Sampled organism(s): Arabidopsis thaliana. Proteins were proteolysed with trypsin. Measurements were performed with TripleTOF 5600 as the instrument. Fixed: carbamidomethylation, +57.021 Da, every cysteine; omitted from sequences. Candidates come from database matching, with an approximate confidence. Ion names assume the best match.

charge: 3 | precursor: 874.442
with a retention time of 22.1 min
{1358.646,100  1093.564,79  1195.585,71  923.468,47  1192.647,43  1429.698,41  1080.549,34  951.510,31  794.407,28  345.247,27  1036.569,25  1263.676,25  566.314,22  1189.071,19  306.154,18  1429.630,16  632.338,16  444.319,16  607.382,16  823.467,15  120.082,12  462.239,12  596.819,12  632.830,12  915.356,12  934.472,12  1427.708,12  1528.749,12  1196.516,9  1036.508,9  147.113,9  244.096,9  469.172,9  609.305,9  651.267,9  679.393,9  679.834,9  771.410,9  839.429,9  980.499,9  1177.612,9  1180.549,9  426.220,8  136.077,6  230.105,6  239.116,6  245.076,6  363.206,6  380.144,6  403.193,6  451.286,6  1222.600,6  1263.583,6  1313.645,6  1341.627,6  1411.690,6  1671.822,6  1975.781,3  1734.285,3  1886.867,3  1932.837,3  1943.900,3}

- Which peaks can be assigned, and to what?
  {"y1 +K": 147.113, "y3 +VV": 345.247, "y4 +V": 444.319, "y5 +Y": 607.382, "y7 +DT": 823.467, "y8 +Q": 951.510, "y9 +E": 1080.549, "y10 +D": 1195.585, "y11 +Y": 1358.646, "y11^2": 679.834, "y12 +A": 1429.698, "y13 +V": 1528.749, "b3 +PAH": 306.154, "b5 +LF": 566.314, "b6 +L": 679.393, "b7 +D": 794.407, "b8 +E": 923.468, "b8^2": 462.239, "b10 +IG": 1093.564, "b11 +V": 1192.647, "b11^2": 596.819, "b12 +A": 1263.676, "b12^2": 632.338, "y8-NH3": 934.472, "y11-NH3": 1341.627, "y12-H2O": 1411.690, "internal-DE": 245.076, "internal-DTY": 380.144, "imm F": 120.082, "imm Y": 136.077}

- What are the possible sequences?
  - PAHLFLDEIGVAYDEQDTYVVVK, confident, 98%